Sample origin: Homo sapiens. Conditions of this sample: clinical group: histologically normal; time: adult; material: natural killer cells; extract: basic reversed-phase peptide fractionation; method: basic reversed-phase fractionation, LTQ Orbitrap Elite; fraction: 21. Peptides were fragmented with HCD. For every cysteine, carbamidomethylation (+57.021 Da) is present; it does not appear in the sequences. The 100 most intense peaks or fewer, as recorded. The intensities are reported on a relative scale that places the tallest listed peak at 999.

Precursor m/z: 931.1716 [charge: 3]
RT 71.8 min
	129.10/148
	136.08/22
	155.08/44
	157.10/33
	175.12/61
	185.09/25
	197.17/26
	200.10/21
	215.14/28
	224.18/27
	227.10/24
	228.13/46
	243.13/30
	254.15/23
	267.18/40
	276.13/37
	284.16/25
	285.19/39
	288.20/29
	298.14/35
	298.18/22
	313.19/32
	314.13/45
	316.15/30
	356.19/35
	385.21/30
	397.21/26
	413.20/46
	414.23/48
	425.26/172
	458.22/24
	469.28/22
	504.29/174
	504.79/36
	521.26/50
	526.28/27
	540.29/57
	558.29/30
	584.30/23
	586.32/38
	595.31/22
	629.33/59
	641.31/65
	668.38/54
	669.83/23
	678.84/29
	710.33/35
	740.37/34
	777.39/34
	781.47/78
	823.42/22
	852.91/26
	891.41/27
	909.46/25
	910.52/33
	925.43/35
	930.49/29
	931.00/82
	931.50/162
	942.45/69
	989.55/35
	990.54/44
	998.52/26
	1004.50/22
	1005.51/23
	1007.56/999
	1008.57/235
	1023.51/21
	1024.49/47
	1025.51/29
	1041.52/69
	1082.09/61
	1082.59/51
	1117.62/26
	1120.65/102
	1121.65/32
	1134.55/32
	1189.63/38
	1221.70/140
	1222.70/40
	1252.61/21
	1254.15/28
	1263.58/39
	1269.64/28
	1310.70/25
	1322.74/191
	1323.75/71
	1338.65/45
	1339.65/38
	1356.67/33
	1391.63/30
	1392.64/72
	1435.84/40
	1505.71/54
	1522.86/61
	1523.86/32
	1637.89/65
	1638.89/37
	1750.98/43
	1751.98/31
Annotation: 175.12 is y1; 288.20 is y2; 425.26 is y3; 540.29 is y4; 668.38 is y5; 781.47 is y6; 910.52 is y7; 1007.56 is y8; 504.29 is y8²⁺; 1120.65 is y9; 1221.70 is y10; 1322.74 is y11; 1435.84 is y12; 1522.86 is y13; 1637.89 is y14; 1750.98 is y15; 1082.09 is y19²⁺; 1189.63 is y22²⁺; 1254.15 is y23²⁺; 1310.70 is y24²⁺; 285.19 is b2; 414.23 is b3; 558.29 is b5; 629.33 is b6; 942.45 is b9; 1041.52 is b10; 521.26 is b10²⁺; 1269.64 is b12; 1356.67 is b13; 678.84 is b13²⁺; 989.55 is y8-H2O; 990.54 is y8-NH3; 267.18 is b2-H2O; 397.21 is b3-NH3; 925.43 is b9-NH3; 1023.51 is b10-H2O; 1024.49 is b10-NH3; 1252.61 is b12-NH3; 1338.65 is b13-H2O; 669.83 is b13-H2O²⁺; 777.39 is b15-NH3²⁺; 215.14 is int LT; 227.10 is int PE; 243.13 is int LE; 298.14 is int TDV-H2O; 314.13 is int PTD; 316.15 is int TDV; 413.20 is int PTDV; 526.28 is int PTDVL; 641.31 is int PTDVLD; 504.79 is y8²⁺ M+1; 1008.57 is y8 M+1; 1082.59 is y19²⁺ M+1; 1121.65 is y9 M+1; 1222.70 is y10 M+1; 1323.75 is y11 M+1; 1339.65 is b13-H2O M+1; 1523.86 is y13 M+1; 1638.89 is y14 M+1; 1751.98 is y15 M+1
Leading candidate: (+43.01)-KLEGSAPTDVLDSLTTIPELKDHLR - secure, 99%
Calculated monoisotopic mass: 2790.4763 Da | Bonds covered: 21 of 24 | Source protein: Fermitin family homolog 3 (FERMT3, Q86UX7) | Residues: 333-357 | Precursor neutral mass: 2790.493 Da | Residues whose order the peaks leave open: G4-S5, P7-D9